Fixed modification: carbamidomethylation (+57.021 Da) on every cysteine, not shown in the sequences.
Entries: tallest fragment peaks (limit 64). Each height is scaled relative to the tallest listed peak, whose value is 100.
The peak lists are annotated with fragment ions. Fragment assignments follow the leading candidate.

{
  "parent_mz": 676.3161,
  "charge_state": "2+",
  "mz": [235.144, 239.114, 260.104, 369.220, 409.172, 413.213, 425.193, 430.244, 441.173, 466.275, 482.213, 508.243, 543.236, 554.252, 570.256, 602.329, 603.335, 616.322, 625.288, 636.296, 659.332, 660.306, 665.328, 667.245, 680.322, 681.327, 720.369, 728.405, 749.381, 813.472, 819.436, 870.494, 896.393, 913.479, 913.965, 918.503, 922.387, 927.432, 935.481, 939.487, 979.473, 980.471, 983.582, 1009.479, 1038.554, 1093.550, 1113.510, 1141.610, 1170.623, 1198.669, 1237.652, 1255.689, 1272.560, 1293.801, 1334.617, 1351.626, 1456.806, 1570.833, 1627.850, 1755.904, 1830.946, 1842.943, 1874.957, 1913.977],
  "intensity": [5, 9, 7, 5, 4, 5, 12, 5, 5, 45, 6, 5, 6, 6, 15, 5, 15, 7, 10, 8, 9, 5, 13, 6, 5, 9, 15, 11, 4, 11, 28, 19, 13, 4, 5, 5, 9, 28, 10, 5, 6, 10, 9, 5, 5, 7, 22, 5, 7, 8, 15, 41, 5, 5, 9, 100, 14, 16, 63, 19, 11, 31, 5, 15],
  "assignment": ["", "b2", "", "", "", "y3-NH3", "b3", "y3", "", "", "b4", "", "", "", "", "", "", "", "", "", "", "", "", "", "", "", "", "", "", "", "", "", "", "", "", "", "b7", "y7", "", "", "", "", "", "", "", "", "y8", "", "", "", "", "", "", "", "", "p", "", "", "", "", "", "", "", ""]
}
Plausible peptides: {"THWGYYNWPK": "90%"}
Chemical formula: C67H82N16O15 | Intensity explained: 23% | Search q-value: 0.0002 | Neutral mass: 1350.618 Da | Stretches of unproven order: T1-H2, Y5-N7, W8-K10

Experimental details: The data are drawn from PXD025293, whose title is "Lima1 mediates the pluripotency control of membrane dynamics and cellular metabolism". Taxonomy: Mus musculus. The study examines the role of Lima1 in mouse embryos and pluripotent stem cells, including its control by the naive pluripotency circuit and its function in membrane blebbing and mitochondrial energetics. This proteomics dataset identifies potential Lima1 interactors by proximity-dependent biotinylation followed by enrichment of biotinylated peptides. enzyme=trypsin. Instrument for these spectra: timsTOF Pro. The software merged each recognised isotope cluster into one peak at charge 1.